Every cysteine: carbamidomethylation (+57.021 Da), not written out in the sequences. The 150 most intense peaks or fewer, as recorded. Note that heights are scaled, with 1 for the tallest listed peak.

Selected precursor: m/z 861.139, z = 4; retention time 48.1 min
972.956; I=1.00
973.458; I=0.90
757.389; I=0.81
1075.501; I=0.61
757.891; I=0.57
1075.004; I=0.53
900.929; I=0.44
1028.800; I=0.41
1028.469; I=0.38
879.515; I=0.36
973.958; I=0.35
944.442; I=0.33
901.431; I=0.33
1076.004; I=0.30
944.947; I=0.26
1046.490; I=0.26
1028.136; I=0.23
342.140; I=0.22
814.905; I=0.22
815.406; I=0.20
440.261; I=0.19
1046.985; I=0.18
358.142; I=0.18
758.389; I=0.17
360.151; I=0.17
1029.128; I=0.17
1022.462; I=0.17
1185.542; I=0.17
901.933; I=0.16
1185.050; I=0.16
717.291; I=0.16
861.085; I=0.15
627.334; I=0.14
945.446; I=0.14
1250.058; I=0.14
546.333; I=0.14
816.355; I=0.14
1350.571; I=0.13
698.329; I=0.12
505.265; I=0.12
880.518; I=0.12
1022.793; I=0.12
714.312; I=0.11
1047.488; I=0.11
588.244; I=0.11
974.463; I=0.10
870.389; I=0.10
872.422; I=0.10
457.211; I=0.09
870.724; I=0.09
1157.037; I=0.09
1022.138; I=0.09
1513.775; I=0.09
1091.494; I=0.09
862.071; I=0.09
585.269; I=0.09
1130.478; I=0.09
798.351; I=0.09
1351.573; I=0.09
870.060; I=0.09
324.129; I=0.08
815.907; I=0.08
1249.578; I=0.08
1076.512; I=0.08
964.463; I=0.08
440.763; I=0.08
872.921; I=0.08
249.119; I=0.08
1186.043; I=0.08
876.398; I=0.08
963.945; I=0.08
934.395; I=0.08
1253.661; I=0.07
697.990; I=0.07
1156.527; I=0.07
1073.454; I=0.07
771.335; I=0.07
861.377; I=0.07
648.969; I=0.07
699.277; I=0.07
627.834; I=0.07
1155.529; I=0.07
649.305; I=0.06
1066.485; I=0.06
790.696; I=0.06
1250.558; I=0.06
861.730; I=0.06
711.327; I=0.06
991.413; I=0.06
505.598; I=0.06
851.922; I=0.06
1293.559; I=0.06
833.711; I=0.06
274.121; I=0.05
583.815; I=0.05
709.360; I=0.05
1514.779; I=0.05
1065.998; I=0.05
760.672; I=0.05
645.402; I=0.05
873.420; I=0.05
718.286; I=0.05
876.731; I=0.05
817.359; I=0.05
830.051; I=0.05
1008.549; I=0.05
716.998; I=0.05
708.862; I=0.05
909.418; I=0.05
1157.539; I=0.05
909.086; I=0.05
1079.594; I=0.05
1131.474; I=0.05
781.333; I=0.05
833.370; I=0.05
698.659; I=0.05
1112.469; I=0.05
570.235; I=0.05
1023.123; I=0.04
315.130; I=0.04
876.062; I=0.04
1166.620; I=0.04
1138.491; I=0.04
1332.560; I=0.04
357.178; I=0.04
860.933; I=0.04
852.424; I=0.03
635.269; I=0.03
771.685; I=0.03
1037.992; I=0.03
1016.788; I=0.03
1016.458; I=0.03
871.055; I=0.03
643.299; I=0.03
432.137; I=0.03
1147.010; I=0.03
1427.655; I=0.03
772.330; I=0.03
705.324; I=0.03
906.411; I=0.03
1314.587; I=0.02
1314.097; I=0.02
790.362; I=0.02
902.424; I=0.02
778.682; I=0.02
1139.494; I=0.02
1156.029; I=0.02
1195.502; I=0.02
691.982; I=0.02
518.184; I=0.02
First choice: GSSQPMEVQEGYGFGSGDDPYSSAEPHVSGVKR
Confidence: high, 99%
Modified residues: none
Formula: C146H217N41O54S
Monoisotopic mass: 3440.5215 Da
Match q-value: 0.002
Source protein: Transcription intermediary factor 1-beta (TRIM28, Q13263)
Residues: 438-470
Neutral mass: 3440.527 Da
Cleavage: one end was not made by the enzyme
Order not shown by the fragments: G1-Q4, P26-H27, S29-R33
Peak labels: 315.130: QEG internal; 342.140: b4-H2O; 357.178: EVQ internal; 358.142: PME internal; 360.151: b4; 440.261: y8++; 440.763: y8++ isotope; 457.211: b5; 505.265: y14+++; 505.598: y14+++ isotope; 546.333: y5; 570.235: b6-H2O; 583.815: y11++; 585.269: PMEVQ internal; 588.244: b6; 627.334: y12++; 627.834: y12++ isotope; 635.269: PYSSAE internal; 645.402: y6; 648.969: y19+++; 649.305: y19+++ isotope; 697.990: y20+++; 698.329: y20+++ isotope; 698.659: y20+++ 2nd isotope; 699.277: b7-H2O; 708.862: y13++; 709.360: y13++ isotope; 714.312: PMEVQE internal; 716.998: y21+++; 717.291: b7; 757.389: y14++; 757.891: y14++ isotope; 758.389: y14++ 2nd isotope; 790.362: y23+++; 790.696: y23+++ isotope; 798.351: b8-H2O; 814.905: y15++; 815.406: y15++ isotope; 815.907: y15++ 2nd isotope; 816.355: b8; 817.359: b8 isotope; 833.370: y24+++; 833.711: y24+++ isotope; 872.422: y16++; 872.921: y16++ isotope; 873.420: y16++ 2nd isotope; 876.062: y25+++; 876.398: y25+++ isotope; 876.731: y25+++ 2nd isotope; 879.515: y8; 880.518: y8 isotope; 900.929: y17++; 901.431: y17++ isotope; 901.933: y17++ 2nd isotope; 909.086: y26+++; 909.418: y26+++ isotope; 944.442: y18++; 944.947: y18++ isotope; 945.446: y18++ 2nd isotope; 963.945: y19-H2O++; 972.956: y19++; 973.458: y19++ isotope; 973.958: y19++ 2nd isotope; 974.463: y19++ 3rd isotope; 1008.549: y9; 1028.136: y29+++; 1028.469: y29+++ isotope; 1028.800: y29+++ 2nd isotope; 1029.128: y29+++ 3rd isotope; 1037.992: y20-NH3++; 1046.490: y20++; 1046.985: y20++ isotope; 1047.488: y20++ 2nd isotope; 1065.998: y21-H2O++; 1066.485: y21-NH3++; 1073.454: b10; 1075.004: y21++; 1075.501: y21++ isotope; 1076.004: y21++ 2nd isotope; 1076.512: y21++ 3rd isotope; 1079.594: y10; 1112.469: b11-H2O; 1130.478: b11; 1131.474: b11 isotope; 1156.527: y22++; 1157.037: y22++ isotope; 1157.539: y22++ 2nd isotope; 1166.620: y11; 1185.050: y23++; 1185.542: y23++ isotope; 1186.043: y23++ 2nd isotope; 1249.578: y24++; 1253.661: y12; 1293.559: b12; 1332.560: b13-H2O; 1350.571: b13; 1351.573: b13 isotope; 1427.655: y27++; 1513.775: y14; 1514.779: y14 isotope

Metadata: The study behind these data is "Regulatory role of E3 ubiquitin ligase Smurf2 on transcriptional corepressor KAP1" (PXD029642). Sample origin: Homo sapiens. Sample details: strain: HEK293T; material: cells; genotype: FLAG-KAP1 overexpression. Digested with trypsin. The mass spectrometer used was Q Exactive, with HCD as the fragmentation method.